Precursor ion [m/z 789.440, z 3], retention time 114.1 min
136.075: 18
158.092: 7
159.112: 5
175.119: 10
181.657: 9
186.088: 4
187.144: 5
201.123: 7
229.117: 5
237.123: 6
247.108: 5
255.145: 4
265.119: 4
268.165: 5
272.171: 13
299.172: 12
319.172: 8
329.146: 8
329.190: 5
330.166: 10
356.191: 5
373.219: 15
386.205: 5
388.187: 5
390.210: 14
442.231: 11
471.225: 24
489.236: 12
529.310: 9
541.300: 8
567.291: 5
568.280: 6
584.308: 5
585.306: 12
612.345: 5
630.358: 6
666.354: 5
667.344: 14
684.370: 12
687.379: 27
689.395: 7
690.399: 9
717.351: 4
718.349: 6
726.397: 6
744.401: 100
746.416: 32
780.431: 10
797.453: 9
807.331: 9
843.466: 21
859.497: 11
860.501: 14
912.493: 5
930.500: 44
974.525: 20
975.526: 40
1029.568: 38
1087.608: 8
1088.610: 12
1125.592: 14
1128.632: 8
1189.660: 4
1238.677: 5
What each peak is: y1 at 175.119; y2 at 272.171; y3 at 373.219; y5 at 529.310; y6 at 630.358; y7 at 687.379; y8 at 744.401; y9 at 843.466; y10 at 930.500; y11 at 1029.568; y12 at 1128.632; b2 at 186.088; b3 at 299.172; b7 at 684.370; b8 at 797.453; b12 at 1125.592; b13 at 1238.677; y2-NH3 at 255.145; y3-NH3 at 356.191; y6-H2O at 612.345; y8-H2O at 726.397; y10-H2O at 912.493; b6-H2O at 567.291; b7-H2O at 666.354; b7-NH3 at 667.344; b8-NH3 at 780.431; a2 at 158.092; int(VT) at 201.123; int(DL) at 229.117; int(GGVD) at 329.146; int(NTAV) at 386.205
Suggested sequence: NALNTAVIGGVDLVVSVGGTGVTPR - 99%
Formula: C102H176N30O34
Monoisotopic mass: 2365.2965 Da
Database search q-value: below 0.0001
Protein: MoaB/Mog domain-containing protein (moaB2, O53897)
Position in protein: 75-99
Measured neutral mass: 2365.298 Da

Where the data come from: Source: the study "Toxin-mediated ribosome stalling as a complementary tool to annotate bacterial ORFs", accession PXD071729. Species of origin: Mycobacterium tuberculosis H37Rv. Proteolytic enzyme: trypsin. Data acquired on Orbitrap Eclipse.